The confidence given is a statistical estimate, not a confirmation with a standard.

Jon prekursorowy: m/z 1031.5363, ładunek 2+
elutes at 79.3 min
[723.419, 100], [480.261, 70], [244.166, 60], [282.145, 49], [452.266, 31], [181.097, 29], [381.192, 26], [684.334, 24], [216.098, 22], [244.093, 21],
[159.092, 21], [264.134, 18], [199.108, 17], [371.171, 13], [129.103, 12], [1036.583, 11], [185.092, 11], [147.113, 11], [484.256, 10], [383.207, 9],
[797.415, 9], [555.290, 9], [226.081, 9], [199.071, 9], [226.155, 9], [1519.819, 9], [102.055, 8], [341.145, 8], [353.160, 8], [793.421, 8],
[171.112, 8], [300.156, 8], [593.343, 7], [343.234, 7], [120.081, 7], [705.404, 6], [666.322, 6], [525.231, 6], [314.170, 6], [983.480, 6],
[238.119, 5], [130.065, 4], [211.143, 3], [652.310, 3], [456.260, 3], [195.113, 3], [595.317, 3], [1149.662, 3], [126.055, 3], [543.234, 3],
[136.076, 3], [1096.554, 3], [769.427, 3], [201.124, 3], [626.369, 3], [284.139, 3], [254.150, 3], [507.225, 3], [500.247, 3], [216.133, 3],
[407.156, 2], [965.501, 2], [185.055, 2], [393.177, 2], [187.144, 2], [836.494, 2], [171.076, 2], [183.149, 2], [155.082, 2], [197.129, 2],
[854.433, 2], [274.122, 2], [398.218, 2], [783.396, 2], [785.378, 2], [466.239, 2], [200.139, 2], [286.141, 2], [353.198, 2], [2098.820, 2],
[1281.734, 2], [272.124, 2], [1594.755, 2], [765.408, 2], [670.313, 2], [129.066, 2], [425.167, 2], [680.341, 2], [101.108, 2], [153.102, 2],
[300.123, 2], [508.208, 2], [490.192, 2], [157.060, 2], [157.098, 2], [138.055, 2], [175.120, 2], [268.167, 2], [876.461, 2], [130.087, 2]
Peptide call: NEPTTPSWLAEIPPWVPK [secure, 99%]
Chemical formula: C98H144N22O27 | Calculated monoisotopic mass: 2061.0571 Da | Mass error: +0.4 ppm | Explained intensity: 66% | Cleavages seen: 11 of 17 | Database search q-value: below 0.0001 | Protein match: Microtubule-associated protein 1A (Map1a, Q9QYR6) | Organism: Mus musculus | Observed mass: 2061.058 Da
Peaks accounted for:
| m/z | ion |
|---|---|
| 101.108 | imm. K |
| 102.055 | imm. E |
| 129.103 | y1-H2O |
| 130.087 | y1-NH3 |
| 147.113 | y1 |
| 159.092 | imm. W |
| 216.098 | a2 |
| 226.081 | b2-H2O |
| 226.155 | y2-H2O |
| 244.093 | b2 |
| 244.166 | y2 |
| 282.145 | internal PTT-H2O |
| 286.141 | internal TPS |
| 300.156 | internal PTT |
| 314.170 | internal LAE |
| 341.145 | b3 |
| 343.234 | y3 |
| 353.160 | internal PSW-H2O |
| 371.171 | internal PSW |
| 381.192 | internal PPW |
| 383.207 | internal PWV |
| 425.167 | b4-NH3 |
| 480.261 | internal PPWV |
| 484.256 | internal PSWL |
| 500.247 | internal WLAE |
| 525.231 | b5-H2O |
| 543.234 | b5 |
| 555.290 | internal PSWLA |
| 626.369 | y5 |
| 684.334 | internal PSWLAE |
| 723.419 | y6 |
| 836.494 | y7 |
| 965.501 | y17-H2O 2+ |
| 1036.583 | y9 |
| 1149.662 | y10 |
| 1519.819 | y13 |

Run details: Species of origin: Mus musculus. Conditions of this sample: strain: C57BL/6J; material: hippocampus; time: 7 days after status epilepticus induction. The proteins were cleaved with trypsin. The data come from Q Exactive.